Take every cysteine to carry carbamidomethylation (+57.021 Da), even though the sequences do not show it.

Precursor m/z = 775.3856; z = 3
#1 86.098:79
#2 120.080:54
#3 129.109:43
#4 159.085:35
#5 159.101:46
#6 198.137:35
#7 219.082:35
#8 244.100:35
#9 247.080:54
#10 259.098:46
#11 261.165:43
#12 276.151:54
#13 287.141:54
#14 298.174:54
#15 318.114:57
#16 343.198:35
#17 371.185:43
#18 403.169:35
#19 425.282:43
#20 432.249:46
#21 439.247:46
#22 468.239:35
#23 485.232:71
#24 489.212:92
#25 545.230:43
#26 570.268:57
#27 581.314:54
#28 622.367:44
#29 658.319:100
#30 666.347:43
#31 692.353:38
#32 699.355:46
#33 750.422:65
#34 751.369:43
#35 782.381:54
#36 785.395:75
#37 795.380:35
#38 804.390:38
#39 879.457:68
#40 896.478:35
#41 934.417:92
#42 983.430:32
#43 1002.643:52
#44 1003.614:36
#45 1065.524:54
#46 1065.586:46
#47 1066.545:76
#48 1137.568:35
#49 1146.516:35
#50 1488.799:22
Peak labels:
- y6, 622.367
- y7, 750.422
- y8, 879.457
- y9, 1065.524
- y13++, 785.395
- b6, 658.319
- b10, 1146.516
- b5-NH3, 570.268
- imm. L/I, 86.098
- imm. F, 120.080
Rank 1: LMDQVAPPMYIWEQLASGFK (confidence 0.90)
Theoretical neutral mass: 2323.1381 Da
Share of listed intensity explained: 25%
Protein: Isoform 3 of CLIP-associating protein 2 (CLASP2, O75122-3)
Position in protein: 118-137
Neutral mass: 2323.135 Da

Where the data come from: Taxon: Homo sapiens. Sample conditions: material: induced pluripotent stem cells; strain: 32R1-P32. Proteolytic enzyme: trypsin. Measurements were performed with TripleTOF 5600 as the instrument.